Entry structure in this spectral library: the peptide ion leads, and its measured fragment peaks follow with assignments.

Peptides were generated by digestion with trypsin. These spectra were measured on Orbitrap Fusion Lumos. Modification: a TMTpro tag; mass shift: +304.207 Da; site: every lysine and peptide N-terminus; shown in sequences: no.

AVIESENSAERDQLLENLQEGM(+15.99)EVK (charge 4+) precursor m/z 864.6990
188.037;0.028
200.139;0.029
205.064;0.049 = int GM(+15.99)
226.082;0.030 = int EN-H2O
226.817;0.064
230.170;0.032
242.149;0.033 = int QL
243.134;0.032 = int IE
244.092;0.038 = int EN
258.108;0.047 = int QE
277.085;0.043 = int M(+15.99)E
305.214;0.033 = whole tag
315.130;0.026 = int QEG
316.095;0.065 = int EGM(+15.99)-H2O
334.106;0.089 = int EGM(+15.99)
339.166;0.035
356.193;0.027 = int NLQ
357.175;0.050 = int DQL
376.251;0.096 = b1
388.287;0.035
410.249;0.031
413.736;0.031 = y4++
445.138;0.075
450.316;0.050
451.319;1.000 = y1
470.260;0.026 = int DQLL
475.319;0.150 = b2
550.387;0.481 = y2
558.796;0.029
561.792;0.050 = y7-H2O++
567.801;0.043
574.177;0.026
588.403;0.109 = b3
616.320;0.038
661.419;0.076 = y3-H2O
679.430;0.324 = y3
717.445;0.145 = b4
745.892;0.060 = b11++
762.466;0.051 = y4-CH4SO
772.736;0.098
803.405;0.119 = b12++
819.488;0.175 = y5-CH4SO
826.465;0.065 = y4
867.433;0.419 = b13++
883.486;0.203 = y5
909.977;0.083
915.462;0.063 = b14-NH3++
923.975;0.591 = b14++
948.534;0.105 = y6-CH4SO
980.517;0.372 = b15++
1012.528;0.137 = y6
1031.543;0.039
1045.039;0.425 = b16++
1088.064;0.042
1093.550;0.088 = b17-NH3++
1102.060;0.634 = b17++
1144.606;0.056
1150.099;0.036 = b18-NH3++
1158.602;0.239 = b18++
1208.630;0.033
1214.126;0.037 = b19-NH3++
1222.634;0.140 = b19++
1287.152;0.060 = b20++
1315.663;0.029 = b21++
Estimated confidence: 99%

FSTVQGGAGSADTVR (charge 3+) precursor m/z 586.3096
226.817;0.314
226.833;0.069
233.180;0.031
243.108;0.067 = int QGG
257.160;0.028 = y2-NH3
261.156;0.027
269.124;0.040
274.187;0.027 = y2
288.677;0.038
297.119;0.055
302.173;0.026
302.674;0.071
305.215;0.088 = whole tag
311.680;0.054
323.226;0.030
331.207;0.029
338.211;0.089
344.174;0.039 = y7-H2O++
361.214;0.056
375.235;0.344 = y3
424.290;0.052 = a1
434.253;0.036
436.259;0.038
451.319;0.059
452.282;0.240 = b1
462.758;0.089
473.234;0.034 = y4-NH3
480.257;0.067
490.263;0.137 = y4
500.743;0.186 = y11-H2O++
521.306;0.142 = b2-H2O
539.315;0.312 = b2
561.298;0.181 = y5
596.337;0.109
604.341;0.045
612.369;0.147 = a3
622.351;0.745 = b3-H2O
639.359;0.042
640.363;1.000 = b3
648.330;0.206 = y6
693.358;0.042
695.407;0.041
705.352;0.662 = y7
711.435;0.092 = a4
721.421;0.144 = b4-H2O
738.431;0.024
739.431;0.405 = b4
745.343;0.030
776.388;0.165 = y8
809.924;0.023
833.410;0.302 = y9
867.488;0.084 = b5
872.427;0.060 = y10-H2O
890.431;0.825 = y10
983.463;0.025
1001.463;0.162 = y11-NH3
1009.639;0.113
1010.530;0.067
1010.654;0.120
1011.478;0.058
1011.632;0.062
1012.480;0.078
1014.651;0.060
1018.489;0.215 = y11
Estimated confidence: 99%